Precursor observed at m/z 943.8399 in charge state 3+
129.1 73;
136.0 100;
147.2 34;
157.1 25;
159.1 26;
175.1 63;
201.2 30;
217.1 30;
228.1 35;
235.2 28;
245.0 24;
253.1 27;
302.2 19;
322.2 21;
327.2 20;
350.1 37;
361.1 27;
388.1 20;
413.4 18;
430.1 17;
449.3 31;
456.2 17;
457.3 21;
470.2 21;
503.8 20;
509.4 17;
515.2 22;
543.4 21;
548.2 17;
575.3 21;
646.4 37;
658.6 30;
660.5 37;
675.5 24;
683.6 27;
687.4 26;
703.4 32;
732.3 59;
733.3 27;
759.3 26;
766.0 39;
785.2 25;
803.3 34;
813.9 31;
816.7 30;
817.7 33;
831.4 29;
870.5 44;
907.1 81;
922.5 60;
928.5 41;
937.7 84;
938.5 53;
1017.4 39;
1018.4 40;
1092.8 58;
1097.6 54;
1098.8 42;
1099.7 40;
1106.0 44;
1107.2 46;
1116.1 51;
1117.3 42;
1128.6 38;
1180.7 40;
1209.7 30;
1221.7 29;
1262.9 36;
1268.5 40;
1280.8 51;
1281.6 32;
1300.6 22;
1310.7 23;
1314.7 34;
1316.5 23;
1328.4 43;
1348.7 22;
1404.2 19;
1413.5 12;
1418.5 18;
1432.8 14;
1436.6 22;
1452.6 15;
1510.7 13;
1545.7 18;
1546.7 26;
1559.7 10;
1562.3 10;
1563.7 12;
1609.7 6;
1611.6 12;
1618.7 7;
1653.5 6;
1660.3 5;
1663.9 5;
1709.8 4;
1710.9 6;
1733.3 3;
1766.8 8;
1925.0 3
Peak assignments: y1+ 175.1; y5+ 646.4; y8+ 1018.4; y12++ 687.4; y16++ 907.1; y20++ 1107.2; y21++ 1180.7; y23++ 1280.8; b4+ 470.2; b7+ 803.3; b9+ 1017.4; b9++ 509.4; b20++ 1092.8; b23++ 1262.9; b24++ 1328.4; y1-H2O+ 157.1; y4-NH3+ 515.2; b2-NH3+ 253.1; parent-H2O+++ 937.7
Best match: IRAEFGEVDILVNNAGITRDNLLMR
Estimated probability: 0.90
Not ruled out: none found
Modified residues: none | Chemical formula: C122H205N37O38S | Precursor error: +0.4 ppm | Matched intensity: 27% | Bonds covered: 10 of 24 | Precursor neutral mass: 2828.498 Da | Stretches of unproven order: I1-R2, A3-E4, G6-E7, V8-D9, I10-N13, N14-I17, T18-D20, N21-L23

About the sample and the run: Cleavage enzyme: trypsin. Peptides were fragmented with HCD and the spectra were recorded on Orbitrap Fusion. Fragment m/z values are accurate only to about 0.5.